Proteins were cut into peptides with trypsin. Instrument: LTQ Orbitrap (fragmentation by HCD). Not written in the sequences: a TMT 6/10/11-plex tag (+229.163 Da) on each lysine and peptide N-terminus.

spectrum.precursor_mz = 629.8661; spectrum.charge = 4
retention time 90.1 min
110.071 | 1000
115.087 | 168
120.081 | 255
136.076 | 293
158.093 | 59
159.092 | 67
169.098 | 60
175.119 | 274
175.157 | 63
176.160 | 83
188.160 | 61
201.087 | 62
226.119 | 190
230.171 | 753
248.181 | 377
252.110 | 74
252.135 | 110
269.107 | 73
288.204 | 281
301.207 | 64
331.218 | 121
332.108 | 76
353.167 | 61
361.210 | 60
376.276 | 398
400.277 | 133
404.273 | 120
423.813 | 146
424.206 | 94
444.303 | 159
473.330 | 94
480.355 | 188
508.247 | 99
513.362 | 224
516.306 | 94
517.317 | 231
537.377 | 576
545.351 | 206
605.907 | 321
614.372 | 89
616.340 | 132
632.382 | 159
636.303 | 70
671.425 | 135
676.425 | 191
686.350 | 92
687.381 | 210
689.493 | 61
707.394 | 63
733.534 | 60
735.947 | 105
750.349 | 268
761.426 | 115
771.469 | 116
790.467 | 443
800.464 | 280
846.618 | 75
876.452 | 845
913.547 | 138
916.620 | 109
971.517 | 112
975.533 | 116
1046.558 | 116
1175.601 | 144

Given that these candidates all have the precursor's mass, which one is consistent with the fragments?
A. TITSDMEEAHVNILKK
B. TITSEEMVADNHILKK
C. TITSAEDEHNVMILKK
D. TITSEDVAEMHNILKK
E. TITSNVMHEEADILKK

Candidate D, TITSEDVAEMHNILKK. Series b and y, matched ions: 10 for A, 12 for B, 9 for C, 19 for D and 10 for E.

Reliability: near certain
Ions assigned: 376.276 (y1+ +K), 733.534 (y2+ +K), 846.618 (y3+ +L), 423.813 (y3++), 480.355 (y4++ +I), 537.377 (y5++ +N), 605.907 (y6++ +H), 404.273 (y6+++), 671.425 (y7++ +M), 735.947 (y8++ +E), 771.469 (y9++ +A), 331.218 (b1+ +T), 444.303 (b2+ +I), 545.351 (b3+ +T), 632.382 (b4+ +S), 761.426 (b5+ +E), 876.452 (b6+ +D), 1046.558 (b8+ +VA), 1175.601 (b9+ +E), 614.372 (b4-H2O+), 201.087 (int(AE)), 252.110 (int(HN)), 269.107 (int(MH)), 332.108 (int(SED)), 110.071 (imm H), 230.171 (cleaved tag)